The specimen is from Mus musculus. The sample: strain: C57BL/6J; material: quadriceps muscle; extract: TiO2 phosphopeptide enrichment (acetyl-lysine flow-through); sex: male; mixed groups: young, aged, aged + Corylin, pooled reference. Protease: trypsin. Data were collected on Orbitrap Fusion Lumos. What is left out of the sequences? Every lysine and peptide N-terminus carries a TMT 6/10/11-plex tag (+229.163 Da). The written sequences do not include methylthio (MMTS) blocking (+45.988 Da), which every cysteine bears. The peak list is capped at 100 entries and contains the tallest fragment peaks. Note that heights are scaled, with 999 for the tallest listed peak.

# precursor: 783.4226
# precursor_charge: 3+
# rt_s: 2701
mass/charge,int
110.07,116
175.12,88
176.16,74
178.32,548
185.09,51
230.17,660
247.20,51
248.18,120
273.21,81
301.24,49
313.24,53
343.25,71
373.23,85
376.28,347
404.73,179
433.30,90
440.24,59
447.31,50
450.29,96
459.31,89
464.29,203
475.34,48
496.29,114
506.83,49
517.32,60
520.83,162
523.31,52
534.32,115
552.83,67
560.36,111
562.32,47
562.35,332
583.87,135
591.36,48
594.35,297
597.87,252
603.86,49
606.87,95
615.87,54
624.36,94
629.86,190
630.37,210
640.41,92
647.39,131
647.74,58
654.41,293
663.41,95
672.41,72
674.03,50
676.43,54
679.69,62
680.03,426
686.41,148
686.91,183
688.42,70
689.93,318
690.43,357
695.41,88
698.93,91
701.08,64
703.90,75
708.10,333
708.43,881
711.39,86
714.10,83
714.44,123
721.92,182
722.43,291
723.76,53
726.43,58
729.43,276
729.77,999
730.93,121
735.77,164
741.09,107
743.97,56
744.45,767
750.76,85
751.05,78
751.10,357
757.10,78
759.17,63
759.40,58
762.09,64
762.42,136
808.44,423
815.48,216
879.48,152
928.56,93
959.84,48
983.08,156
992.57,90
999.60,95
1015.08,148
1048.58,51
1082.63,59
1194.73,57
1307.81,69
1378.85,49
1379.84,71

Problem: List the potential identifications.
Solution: M[+15.9949]QKEIT[+79.9663]ALAPSTM[+15.9949]K
ID confidence: 99%

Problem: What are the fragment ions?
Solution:
744.45 → y5-CH4SO
230.17 → tag ion
808.44 → y5
376.28 → y1
594.35 → b6-H3PO4^2+
722.43 → b9-H3PO4^2+ iso1
815.48 → y6-CH4SO
630.37 → y10-H3PO4^2+
629.86 → b7-H3PO4^2+
686.91 → b8-H3PO4^2+ iso1
721.92 → b9-H3PO4^2+
404.73 → y5^2+
879.48 → y6
686.41 → b8-H3PO4^2+
762.42 → precursor-CH4SO^3+ iso1
647.39 → y4-CH4SO
496.29 → b4^2+
560.36 → y3-CH4SO
999.60 → y8-CH4SO
624.36 → y3
928.56 → y7-CH4SO
992.57 → y7
459.31 → y2-CH4SO
711.39 → y4
750.76 → precursor-H3PO4^3+
552.83 → b5^2+
762.09 → precursor-CH4SO^3+
440.24 → y6^2+
523.31 → y2

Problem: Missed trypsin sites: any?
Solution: 1 (after K3).

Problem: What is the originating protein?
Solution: Actin, cytoplasmic 2 (Actg1, P63260), residues 313 to 326; number of other genes with the same peptide: 5.